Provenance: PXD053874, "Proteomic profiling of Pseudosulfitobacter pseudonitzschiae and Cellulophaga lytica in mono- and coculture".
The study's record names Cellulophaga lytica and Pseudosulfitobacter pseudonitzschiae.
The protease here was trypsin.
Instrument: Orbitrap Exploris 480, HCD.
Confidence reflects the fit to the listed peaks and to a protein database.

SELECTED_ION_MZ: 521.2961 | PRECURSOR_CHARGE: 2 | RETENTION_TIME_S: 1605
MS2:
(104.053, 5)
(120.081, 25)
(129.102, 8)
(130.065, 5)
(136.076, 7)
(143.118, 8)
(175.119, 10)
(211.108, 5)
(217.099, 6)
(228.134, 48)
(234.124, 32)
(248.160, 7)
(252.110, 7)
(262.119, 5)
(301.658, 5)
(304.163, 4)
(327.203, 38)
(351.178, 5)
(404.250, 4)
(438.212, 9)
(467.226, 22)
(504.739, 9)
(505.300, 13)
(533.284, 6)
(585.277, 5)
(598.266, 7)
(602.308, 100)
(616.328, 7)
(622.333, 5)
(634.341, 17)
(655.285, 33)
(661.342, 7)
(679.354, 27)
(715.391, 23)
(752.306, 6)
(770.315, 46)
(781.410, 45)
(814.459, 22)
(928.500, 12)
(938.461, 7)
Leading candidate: INVIPAMQR, 90%
Molecular formula: C45H80N14O12S; Theoretical neutral mass: 1040.5801 Da; Precursor error: -2.3 ppm; Share of listed intensity explained: 41%; Cleavages seen: 5 of 8; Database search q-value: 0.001; Neutral mass: 1040.578 Da; Order taken from the database: P5-Q8
Interpreted peaks:
175.119  y1
602.308  y5
301.658  y5(2+)
715.391  y6
814.459  y7
928.500  y8
228.134  b2
327.203  b3
585.277  y5-NH3
211.108  b2-NH3
104.053  M immonium
Probable second peptide in the scan: GGHVSIAGIDGMYER, charge 3, m/z 521.25; its peaks: b3 252.110, y2 304.163, b4 351.178, b5 438.212, y3 467.226, y4 598.266, b7 622.333, y5 655.285, b8 679.354, y6 770.315